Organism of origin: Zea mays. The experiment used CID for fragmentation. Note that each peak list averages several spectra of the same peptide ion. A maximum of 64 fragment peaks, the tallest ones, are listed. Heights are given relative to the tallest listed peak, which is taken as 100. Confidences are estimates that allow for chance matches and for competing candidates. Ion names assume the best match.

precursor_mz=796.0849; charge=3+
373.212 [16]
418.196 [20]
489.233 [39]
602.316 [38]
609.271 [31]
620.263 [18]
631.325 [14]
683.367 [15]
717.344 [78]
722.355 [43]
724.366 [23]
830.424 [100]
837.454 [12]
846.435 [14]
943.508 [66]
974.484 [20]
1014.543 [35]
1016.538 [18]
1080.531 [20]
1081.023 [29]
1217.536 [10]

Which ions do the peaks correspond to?
418.20 = y4, 489.23 = y5, 602.32 = y6, 620.26 = int PDPFY, 683.37 = b6, 717.34 = y7, 830.42 = y8, 846.44 = b7, 943.51 = y9, 974.48 = y18^2, 1014.54 = y10, 1016.54 = b9, 1080.53 = y20^2, 1081.02 = y20^2 13C

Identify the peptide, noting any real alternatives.
LIPDPFYGLNNQAIIDIADAGR, near certain

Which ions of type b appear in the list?
b6, b7 and b9.